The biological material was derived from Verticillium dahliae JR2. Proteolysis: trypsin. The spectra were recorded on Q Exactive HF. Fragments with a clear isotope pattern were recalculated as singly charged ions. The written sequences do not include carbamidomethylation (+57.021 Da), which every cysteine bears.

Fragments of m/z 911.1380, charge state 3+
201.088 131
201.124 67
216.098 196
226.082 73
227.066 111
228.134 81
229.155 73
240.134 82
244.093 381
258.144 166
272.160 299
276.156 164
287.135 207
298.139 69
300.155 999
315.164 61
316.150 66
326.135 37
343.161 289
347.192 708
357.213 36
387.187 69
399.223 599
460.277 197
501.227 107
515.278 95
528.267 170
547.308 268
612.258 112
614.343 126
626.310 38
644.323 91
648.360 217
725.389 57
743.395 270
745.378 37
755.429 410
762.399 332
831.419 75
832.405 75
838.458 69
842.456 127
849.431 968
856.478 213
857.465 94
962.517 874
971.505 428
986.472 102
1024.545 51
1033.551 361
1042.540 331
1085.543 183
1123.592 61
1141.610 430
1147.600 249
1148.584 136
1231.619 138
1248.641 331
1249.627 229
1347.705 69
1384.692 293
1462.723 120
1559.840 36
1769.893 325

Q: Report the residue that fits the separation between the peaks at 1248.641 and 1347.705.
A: The difference is 99.064, which corresponds to valine (V), residue mass 99.068.

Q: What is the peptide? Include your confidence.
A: {"(ac)-SAVVEKVTDAVQDVTNALSNTSIAEK": "very strong"}

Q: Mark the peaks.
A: 276.156: y2 +EK, 347.192: y3 +A, 460.277: y4 +I, 547.308: y5 +S, 648.360: y6 +T, 762.399: y7 +N, 849.431: y8 +S, 962.517: y9 +L, 1033.551: y10 +A, 1147.600: y11 +N, 1248.641: y12 +T, 1347.705: y13 +V, 201.088: b2 +(ac)-SA, 300.155: b3 +V, 399.223: b4 +V, 528.267: b5 +E, 755.429: b7 +KV, 856.478: b8 +T, 971.505: b9 +D, 1042.540: b10 +A, 1141.610: b11 +V, 1384.692: b13 +QD, 1769.893: b17, 258.144: y2-H2O, 745.378: y7-NH3, 831.419: y8-H2O, 832.405: y8-NH3, 1231.619: y12-NH3, 1123.592: b11-H2O, 272.160: a3, 201.124: VT internal, 216.098: TN internal, 228.134: VQ internal, 244.093: QD internal, 287.135: TNA internal, 298.139: VTD-H2O internal, 315.164: VTN internal, 316.150: VTD internal, 343.161: VQD internal, 357.213: VEK internal, 387.187: VTDA internal

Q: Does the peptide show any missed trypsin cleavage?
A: 1 skipped, after K6.

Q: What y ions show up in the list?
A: y2, y3, y4, y5, y6, y7, y8, y9, y10, y11, y12 and y13.